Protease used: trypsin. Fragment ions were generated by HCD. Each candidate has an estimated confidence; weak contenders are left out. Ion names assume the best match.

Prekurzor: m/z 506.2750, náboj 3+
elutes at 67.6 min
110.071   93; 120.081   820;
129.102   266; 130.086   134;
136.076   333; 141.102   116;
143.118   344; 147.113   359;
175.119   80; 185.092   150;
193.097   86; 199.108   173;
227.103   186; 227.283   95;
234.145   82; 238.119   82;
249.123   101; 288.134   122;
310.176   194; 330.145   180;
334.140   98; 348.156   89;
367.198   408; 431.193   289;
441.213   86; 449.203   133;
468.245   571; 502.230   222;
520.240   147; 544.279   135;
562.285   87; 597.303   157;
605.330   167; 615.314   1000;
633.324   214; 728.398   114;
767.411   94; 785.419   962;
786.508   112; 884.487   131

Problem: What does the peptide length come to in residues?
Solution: Length: 14 residues.

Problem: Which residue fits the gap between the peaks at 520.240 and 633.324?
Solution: The gap comes to 113.084. The residue that fits is leucine or isoleucine (L/I), residue mass 113.084.

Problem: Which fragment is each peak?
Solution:
147.113 → y1
310.176 → y2
367.198 → y3
468.245 → y4
615.314 → y5
728.398 → y6
785.419 → y7
884.487 → y8
520.240 → b5
633.324 → b6
129.102 → y1-H2O
130.086 → y1-NH3
597.303 → y5-H2O
767.411 → y7-H2O
238.119 → b3-H2O
502.230 → b5-H2O
141.102 → a2
605.330 → a6
185.092 → int PS
249.123 → int FT
330.145 → int PSY-H2O
348.156 → int PSY
449.203 → int PSYT
562.285 → int PSYTL
120.081 → imm(F)
136.076 → imm(Y)

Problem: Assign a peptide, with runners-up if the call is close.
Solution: APSYTLVGLFTGYK (confident, 99%)

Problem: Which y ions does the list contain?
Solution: y1, y2, y3, y4, y5, y6, y7 and y8.

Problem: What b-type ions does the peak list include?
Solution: b5 and b6.

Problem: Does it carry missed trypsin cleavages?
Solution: None were missed.